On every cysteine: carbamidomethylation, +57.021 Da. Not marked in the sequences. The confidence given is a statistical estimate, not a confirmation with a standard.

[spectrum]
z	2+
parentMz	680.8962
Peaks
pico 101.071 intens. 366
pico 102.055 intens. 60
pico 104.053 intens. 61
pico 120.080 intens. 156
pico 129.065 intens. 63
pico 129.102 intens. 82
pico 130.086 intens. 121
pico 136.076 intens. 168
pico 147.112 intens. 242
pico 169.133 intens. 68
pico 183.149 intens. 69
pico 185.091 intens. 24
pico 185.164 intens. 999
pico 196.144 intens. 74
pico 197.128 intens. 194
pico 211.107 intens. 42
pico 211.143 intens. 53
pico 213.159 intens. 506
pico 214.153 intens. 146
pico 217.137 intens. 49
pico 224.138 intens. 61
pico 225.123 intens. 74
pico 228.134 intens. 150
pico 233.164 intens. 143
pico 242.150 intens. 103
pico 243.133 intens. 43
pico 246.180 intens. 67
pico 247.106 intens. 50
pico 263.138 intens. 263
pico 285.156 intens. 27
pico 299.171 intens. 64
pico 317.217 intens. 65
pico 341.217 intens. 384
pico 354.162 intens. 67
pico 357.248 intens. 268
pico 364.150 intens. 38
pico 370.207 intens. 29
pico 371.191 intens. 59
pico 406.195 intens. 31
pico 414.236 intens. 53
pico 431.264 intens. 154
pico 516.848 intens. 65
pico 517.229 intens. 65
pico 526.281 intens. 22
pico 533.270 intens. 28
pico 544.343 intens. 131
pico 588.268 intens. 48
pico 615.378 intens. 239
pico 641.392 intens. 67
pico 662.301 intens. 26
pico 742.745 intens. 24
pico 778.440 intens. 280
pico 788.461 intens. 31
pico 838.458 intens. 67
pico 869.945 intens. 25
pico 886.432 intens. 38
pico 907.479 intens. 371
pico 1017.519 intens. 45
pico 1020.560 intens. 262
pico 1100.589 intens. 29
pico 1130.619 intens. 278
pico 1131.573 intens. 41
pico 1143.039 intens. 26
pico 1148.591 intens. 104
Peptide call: LVQIEYALNAVK
Certainty: 0.99
PTMs: none
Formula: C63H105N15O18
Calculated monoisotopic mass: 1359.7762 Da
Precursor error: +1.2 ppm
Explained intensity: 69%
Bond coverage: 10 of 11
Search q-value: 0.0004
Source protein: Proteasome core particle subunit alpha 2 (DASC09_019060, A0AAV5QIS3)
Protein positions: 18-29
Stretches of unproven order: L1-V2
Peak assignments:
immonium Q: 101.07
immonium E: 102.06
y1-H2O+: 129.10
y1-NH3+: 130.09
immonium Y: 136.08
y1+: 147.11
a2+: 185.16
b2+: 213.16
QI-CO internal: 214.15
IE-H2O internal: 225.12
VQ internal: 228.13
QI internal: 242.15
IE internal: 243.13
y2+: 246.18
NAV internal: 285.16
ALN internal: 299.17
y3+: 317.22
b3+: 341.22
EYA internal: 364.15
ALNA internal: 370.21
QIE internal: 371.19
IEY internal: 406.20
y4-NH3+: 414.24
y4+: 431.26
y5+: 544.34
y6+: 615.38
y7+: 778.44
y8+: 907.48
y9+: 1020.56
y10-H2O+: 1130.62

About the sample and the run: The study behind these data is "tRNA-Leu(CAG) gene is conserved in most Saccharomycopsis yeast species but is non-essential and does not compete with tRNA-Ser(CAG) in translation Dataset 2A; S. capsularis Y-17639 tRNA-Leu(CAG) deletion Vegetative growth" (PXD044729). Source organism: Saccharomycopsis capsularis. Conditions of this sample: strain: NRRL Y-17639; genotype: tRNA-Leu(CAG) deletion; material: cells; medium: YPD agar; time: 3 days vegetative growth. Proteolysis: trypsin. Acquisition was done on Q Exactive. Charge deconvolution was applied to those fragments whose charge was readable.